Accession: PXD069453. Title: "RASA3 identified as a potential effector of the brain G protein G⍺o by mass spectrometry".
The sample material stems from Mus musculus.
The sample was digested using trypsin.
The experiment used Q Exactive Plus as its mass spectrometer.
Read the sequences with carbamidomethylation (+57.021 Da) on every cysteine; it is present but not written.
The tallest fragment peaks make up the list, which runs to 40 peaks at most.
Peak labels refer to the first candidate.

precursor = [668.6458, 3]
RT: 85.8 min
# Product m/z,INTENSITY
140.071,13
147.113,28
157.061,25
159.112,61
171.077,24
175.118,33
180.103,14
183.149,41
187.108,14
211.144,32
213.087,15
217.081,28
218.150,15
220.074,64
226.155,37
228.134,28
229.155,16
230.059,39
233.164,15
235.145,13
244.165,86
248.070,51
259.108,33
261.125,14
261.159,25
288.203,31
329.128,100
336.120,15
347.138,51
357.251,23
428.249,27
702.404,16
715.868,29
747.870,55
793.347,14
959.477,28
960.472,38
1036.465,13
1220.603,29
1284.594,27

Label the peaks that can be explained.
{"y(1)": 147.113, "y(2)": 218.150, "a(2)": 220.074, "b(2)-18": 230.059, "b(2)": 248.070, "b(3)-18": 329.128, "b(3)": 347.138, "y(13)-64^2": 715.868, "y(13)^2": 747.870, "y(7)": 793.347, "y(9)": 1036.465, "y(11)": 1284.594}

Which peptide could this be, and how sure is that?
CSVYPLTFDKNENM(ox)AAK
How sure: 0.99

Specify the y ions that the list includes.
y1, y2, y7, y9, y11 and y13.

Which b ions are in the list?
b2 and b3.

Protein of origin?
Guanine nucleotide-binding protein subunit beta-5 (Gnb5, P62881), residues 171 to 187.